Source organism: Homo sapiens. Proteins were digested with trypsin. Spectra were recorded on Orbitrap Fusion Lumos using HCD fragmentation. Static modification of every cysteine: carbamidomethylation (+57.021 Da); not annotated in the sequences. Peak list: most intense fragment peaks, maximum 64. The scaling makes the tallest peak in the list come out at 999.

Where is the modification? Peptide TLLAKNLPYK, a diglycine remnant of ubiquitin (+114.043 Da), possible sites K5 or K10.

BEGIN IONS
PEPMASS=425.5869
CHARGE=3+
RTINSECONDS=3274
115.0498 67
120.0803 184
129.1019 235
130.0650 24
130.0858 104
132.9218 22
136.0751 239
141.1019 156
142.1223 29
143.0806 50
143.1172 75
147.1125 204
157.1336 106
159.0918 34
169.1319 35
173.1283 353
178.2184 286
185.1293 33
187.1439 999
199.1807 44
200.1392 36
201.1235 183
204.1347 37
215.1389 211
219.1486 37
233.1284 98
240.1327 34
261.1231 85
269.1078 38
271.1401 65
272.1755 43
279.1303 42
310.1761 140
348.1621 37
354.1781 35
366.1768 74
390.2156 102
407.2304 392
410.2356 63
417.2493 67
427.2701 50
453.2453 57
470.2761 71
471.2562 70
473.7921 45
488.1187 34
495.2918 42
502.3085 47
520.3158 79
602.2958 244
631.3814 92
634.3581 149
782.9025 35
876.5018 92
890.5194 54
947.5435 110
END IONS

TLLAK[GG]NLPYK, modified at K5. y1+ at 147.1125, y2+ at 310.1761 and y3+ at 407.2304: consistent with K5, not with K10.

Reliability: very strong, 99%
Peak labels: 187.1439 a2+, 407.2304 y3+, 136.0751 immonium Y, 129.1019 y1-H2O+, 215.1389 b2+, 147.1125 y1+, 634.3581 y5+, 310.1761 y2+, 947.5435 y7+, 157.1336 int. LA-CO, 130.0858 y1-NH3+, 233.1284 int. PY-CO, 876.5018 y6+, 261.1231 int. PY, 520.3158 y4+, 470.2761 int. K[GG]NL, 427.2701 int. LAK[GG], 185.1293 int. LA